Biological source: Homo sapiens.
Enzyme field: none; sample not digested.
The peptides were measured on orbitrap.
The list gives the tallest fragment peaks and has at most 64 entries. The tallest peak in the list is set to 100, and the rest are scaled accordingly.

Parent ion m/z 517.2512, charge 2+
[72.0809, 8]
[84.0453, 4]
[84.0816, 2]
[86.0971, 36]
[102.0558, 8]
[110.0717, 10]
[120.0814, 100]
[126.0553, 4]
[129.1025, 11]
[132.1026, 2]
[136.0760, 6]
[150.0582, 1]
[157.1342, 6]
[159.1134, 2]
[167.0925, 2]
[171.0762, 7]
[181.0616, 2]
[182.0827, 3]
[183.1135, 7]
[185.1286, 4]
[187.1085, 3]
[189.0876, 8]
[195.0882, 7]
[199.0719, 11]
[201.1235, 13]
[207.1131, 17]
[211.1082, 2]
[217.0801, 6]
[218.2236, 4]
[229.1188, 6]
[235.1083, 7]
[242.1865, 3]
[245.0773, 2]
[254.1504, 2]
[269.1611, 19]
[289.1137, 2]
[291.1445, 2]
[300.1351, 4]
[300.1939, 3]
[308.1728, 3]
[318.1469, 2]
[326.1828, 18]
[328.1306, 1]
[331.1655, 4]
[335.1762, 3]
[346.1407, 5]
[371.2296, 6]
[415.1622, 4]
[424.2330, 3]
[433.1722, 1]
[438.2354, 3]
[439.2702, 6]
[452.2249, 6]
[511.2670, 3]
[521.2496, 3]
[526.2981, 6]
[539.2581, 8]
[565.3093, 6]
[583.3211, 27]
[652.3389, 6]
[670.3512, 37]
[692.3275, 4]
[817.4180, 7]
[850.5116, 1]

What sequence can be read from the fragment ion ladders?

The precursor at m/z 517.2512 with charge 2+ has a neutral mass of 1032.488 Da.

y series, reading in from the C-terminus, initial value water plus a proton (19.018):
y1 132.1026: +113.0848 = L/I
y2 269.1611: +137.0585 = H
y3 326.1828: +57.0217 = G
y4 439.2702: +113.0874 = L/I
y5 526.2981: +87.0279 = S
y6 583.3211: +57.0230 = G
y7 670.3512: +87.0301 = S
y8 817.4180: +147.0668 = F
MH+ minus the last y ion: 216.08 = a mass that would fit C + L/I, or D + T, or E + S

Together the steps give [216.08]FSGSLGHL, with each open stretch written as its mass. Any L could be I.

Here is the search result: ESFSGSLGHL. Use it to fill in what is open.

216.08 Da is ES, whose residues add up to 216.075.
Total: 1032.488 Da calculated, 1032.488 Da from the precursor.

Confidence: 99%
Matched peaks: 120.0814 F immonium | 670.3512 y7 | 86.0971 L/I immonium | 583.3211 y6 | 269.1611 y2 | 326.1828 y3 | 207.1131 SF-CO internal | 201.1235 SL internal | 199.0719 b2-H2O | 110.0717 H immonium | 189.0876 a2 | 102.0558 a1 | 183.1135 SL-H2O internal | 195.0882 GH internal | 817.4180 y8 | 235.1083 SF internal | 217.0801 b2 | 526.2981 y5 | 652.3389 y7-H2O | 439.2702 y4 | 565.3093 y6-H2O | 346.1407 b3-H2O | 84.0453 E-H2O immonium | 308.1728 y3-H2O | 132.1026 y1 | 167.0925 GH-CO internal | 433.1722 b4-H2O